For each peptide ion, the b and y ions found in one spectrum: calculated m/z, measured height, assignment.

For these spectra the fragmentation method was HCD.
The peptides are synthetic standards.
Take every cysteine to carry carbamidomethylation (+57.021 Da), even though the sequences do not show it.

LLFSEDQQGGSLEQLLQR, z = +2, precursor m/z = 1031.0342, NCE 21
> (175.119, 444) y1
> (227.175, 222) b2
> (303.178, 555) y2
> (416.262, 666) y3
> (529.346, 444) y4
> (590.318, 111) b5
> (657.404, 444) y5
> (705.345, 222) b6
> (786.447, 444) y6
> (833.404, 222) b7
> (844.416, 333) y15++
> (899.531, 222) y7
> (917.950, 666) y16++
> (961.463, 444) b8
> (986.563, 222) y8
> (1018.484, 111) b9
> (1043.584, 333) y9
> (1100.606, 999) y10
> (1228.664, 333) y11
> (1356.723, 222) y12
> (1404.664, 111) b13
> (1471.750, 222) y13
> (1645.807, 111) b15

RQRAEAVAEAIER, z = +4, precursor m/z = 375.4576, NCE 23
> (175.119, 120) y1
> (209.126, 90) y3++
> (244.645, 40) y4++
> (304.162, 480) y2
> (321.178, 40) b5++
> (356.696, 200) b6++
> (406.230, 609) b7++
> (417.246, 440) y3
> (441.749, 909) b8++
> (488.283, 350) y4
> (506.270, 999) b9++
> (541.789, 500) b10++
> (617.325, 70) y5
> (688.362, 10) y6

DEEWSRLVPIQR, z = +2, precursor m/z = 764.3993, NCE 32
> (175.119, 430) y1
> (245.077, 140) b2
> (303.178, 40) y2
> (374.119, 140) b3
> (402.170, 10) b6++
> (416.262, 10) y3
> (441.288, 30) y7++
> (484.804, 30) y8++
> (508.246, 10) b8++
> (513.314, 430) y4
> (556.772, 20) b9++
> (560.199, 30) b4
> (577.843, 290) y9++
> (612.383, 120) y5
> (642.365, 420) y10++
> (647.231, 10) b5
> (706.886, 999) y11++
> (725.467, 140) y6
> (803.332, 70) b6
> (916.416, 60) b7
> (1015.484, 220) b8
> (1225.621, 50) b10
> (1353.680, 40) b11

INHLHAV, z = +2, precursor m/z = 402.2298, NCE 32
> (118.086, 470) y1
> (189.123, 420) y2
> (228.134, 120) b2
> (288.666, 270) y5++
> (308.172, 480) b5++
> (326.182, 999) y3
> (343.690, 110) b6++
> (345.688, 230) y6++
> (365.193, 759) b3
> (439.266, 290) y4
> (478.277, 190) b4
> (615.336, 150) b5
> (690.368, 370) y6

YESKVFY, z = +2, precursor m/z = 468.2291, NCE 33
> (182.081, 999) y1
> (293.113, 360) b2
> (304.158, 30) b5++
> (329.150, 310) y2
> (380.145, 40) b3
> (428.218, 60) y3
> (508.240, 60) b4
> (556.313, 110) y4
> (607.309, 180) b5
> (643.345, 490) y5
> (754.377, 200) b6
> (772.388, 210) y6

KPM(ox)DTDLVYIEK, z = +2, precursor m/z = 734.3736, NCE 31
> (147.113, 666) y1
> (226.155, 190) b2
> (276.155, 761) y2
> (389.239, 428) y3
> (458.726, 48) b8++
> (552.303, 476) y4
> (651.371, 95) y5
> (661.321, 95) b11++
> (670.326, 999) y11++
> (704.292, 143) b6
> (764.455, 143) y6
> (817.376, 333) b7
> (879.482, 95) y7
> (916.444, 904) b8
> (980.530, 143) y8
> (1079.508, 714) b9
> (1095.557, 190) y9
> (1192.592, 285) b10
> (1242.592, 95) y10
> (1321.634, 143) b11
> (1339.645, 143) y11